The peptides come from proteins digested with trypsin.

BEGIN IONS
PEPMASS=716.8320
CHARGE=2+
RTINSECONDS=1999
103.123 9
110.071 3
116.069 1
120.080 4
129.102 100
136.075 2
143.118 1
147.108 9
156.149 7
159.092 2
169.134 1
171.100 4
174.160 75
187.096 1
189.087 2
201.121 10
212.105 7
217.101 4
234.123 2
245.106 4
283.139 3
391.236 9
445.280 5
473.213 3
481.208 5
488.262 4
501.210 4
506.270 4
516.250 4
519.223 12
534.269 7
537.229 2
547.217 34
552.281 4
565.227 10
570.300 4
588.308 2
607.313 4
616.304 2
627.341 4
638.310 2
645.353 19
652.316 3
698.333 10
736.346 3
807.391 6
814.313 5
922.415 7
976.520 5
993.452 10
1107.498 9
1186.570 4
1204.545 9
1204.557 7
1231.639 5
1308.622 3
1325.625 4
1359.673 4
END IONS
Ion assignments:
120.08	imm(F)
129.10	y(1)-H2O
201.12	a(2)
391.24	y(3)
506.27	y(4)
607.31	y(5)
736.35	y(6)
807.39	y(7)
922.42	y(8)
993.45	y(9)
1107.50	y(10)
1204.55	y(11)
Peptide candidates:
#1 DLPNADAETDPFK	99%
Elemental formula: C62H93N15O24
Precursor mass error: -1.6 ppm
Intensity explained: 36%
Residues whose order the peaks leave open: D1-L2, P11-K13